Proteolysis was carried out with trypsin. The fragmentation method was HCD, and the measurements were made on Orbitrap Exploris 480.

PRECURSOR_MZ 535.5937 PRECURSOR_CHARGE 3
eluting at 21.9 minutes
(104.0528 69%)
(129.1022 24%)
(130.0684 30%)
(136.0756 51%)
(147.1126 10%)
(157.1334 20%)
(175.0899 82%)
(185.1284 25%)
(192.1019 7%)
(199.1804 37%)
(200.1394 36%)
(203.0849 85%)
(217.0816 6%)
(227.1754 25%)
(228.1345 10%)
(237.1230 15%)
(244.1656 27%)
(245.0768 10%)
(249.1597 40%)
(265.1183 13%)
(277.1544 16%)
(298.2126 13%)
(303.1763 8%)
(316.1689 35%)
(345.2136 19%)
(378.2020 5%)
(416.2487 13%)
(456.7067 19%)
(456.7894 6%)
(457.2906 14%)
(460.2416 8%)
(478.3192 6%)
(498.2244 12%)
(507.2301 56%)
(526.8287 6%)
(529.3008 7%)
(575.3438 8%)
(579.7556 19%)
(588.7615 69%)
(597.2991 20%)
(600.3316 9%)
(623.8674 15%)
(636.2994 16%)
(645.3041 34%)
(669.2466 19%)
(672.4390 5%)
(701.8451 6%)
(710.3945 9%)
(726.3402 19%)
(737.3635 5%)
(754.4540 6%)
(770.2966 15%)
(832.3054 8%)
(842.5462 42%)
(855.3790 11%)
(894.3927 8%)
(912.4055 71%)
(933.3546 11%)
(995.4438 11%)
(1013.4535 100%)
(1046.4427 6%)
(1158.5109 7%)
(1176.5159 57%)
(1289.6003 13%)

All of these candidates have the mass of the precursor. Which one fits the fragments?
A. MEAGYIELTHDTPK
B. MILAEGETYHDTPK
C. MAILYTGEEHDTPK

C; MAILYTGEEHDTPK. Count the b and y ions that match: 6 for A, 8 for B and 19 for C.

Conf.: 0.99
Assignments:
104.0528,imm(M)
129.1022,y1-H2O
136.0756,imm(Y)
147.1126,y1
157.1334,int. AI-CO
175.0899,a2
185.1284,int. AI
199.1804,int. IL-CO
203.0849,b2
217.0816,int. DT
227.1754,int. IL
237.1230,int. YT-CO
244.1656,y2
249.1597,int. LY-CO
265.1183,int. YT
277.1544,int. LY
298.2126,int. AIL
316.1689,b3
345.2136,y3
378.2020,int. LYT
456.7067,y8++
460.2416,y4
498.2244,y9-H2O++
507.2301,y9++
579.7556,y10-H2O++
588.7615,y10++
597.2991,y5
636.2994,y11-H2O++
645.3041,y11++
701.8451,y12++
726.3402,y6
737.3635,y13++
855.3790,y7
894.3927,y8-H2O
912.4055,y8
995.4438,y9-H2O
1013.4535,y9
1158.5109,y10-H2O
1176.5159,y10
1289.6003,y11